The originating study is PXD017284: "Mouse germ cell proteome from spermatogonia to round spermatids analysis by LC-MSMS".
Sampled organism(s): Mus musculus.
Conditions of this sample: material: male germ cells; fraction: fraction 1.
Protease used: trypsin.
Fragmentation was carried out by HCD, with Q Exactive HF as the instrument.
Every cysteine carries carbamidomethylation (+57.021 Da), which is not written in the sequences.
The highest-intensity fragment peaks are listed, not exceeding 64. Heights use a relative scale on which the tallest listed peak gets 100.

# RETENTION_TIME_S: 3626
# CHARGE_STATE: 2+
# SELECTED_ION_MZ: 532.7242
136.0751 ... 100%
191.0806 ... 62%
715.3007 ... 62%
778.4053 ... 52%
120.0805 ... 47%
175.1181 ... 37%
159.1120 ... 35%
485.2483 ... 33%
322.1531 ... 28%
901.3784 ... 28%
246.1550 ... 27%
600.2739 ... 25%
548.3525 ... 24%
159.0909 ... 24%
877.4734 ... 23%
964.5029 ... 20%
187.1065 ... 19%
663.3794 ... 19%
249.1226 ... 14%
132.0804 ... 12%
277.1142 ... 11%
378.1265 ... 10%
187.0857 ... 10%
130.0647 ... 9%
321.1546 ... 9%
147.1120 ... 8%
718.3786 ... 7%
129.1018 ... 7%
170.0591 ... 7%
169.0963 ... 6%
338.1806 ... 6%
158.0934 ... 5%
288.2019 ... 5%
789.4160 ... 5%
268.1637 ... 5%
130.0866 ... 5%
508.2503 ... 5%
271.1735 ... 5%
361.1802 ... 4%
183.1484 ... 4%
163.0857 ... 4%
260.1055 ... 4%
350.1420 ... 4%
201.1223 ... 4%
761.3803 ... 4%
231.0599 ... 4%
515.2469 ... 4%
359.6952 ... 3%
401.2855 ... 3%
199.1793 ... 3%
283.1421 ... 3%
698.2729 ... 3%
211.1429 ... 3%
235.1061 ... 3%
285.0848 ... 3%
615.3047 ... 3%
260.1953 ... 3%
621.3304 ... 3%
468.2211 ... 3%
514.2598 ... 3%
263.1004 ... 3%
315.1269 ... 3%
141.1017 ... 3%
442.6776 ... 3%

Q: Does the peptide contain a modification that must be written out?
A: No, none to report.

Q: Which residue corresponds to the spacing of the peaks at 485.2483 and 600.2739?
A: Delta = 115.0256; match: aspartate (D) (residue mass 115.0269).

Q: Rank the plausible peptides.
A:
1. YWDDFYR | near certain

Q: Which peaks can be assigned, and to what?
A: imm(F) = 120.0805 | imm(Y) = 136.0751 | y1-NH3 = 158.0934 | imm(W) = 159.0909 | y1 = 175.1181 | int. DD = 231.0599 | int. DF-CO = 235.1061 | int. DF = 263.1004 | y2-NH3 = 321.1546 | a2 = 322.1531 | y2 = 338.1806 | int. DDF = 378.1265 | y6-NH3²⁺ = 442.6776 | y3-NH3 = 468.2211 | y3 = 485.2483 | y4 = 600.2739 | y5-NH3 = 698.2729 | y5 = 715.3007 | y6 = 901.3784

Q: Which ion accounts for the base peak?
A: The signal at m/z 136.0751 corresponds to imm(Y), namely the immonium ion of tyrosine.

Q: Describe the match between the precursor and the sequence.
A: The theoretical value, m/z 532.7272, yields a relative error of -5.7 ppm.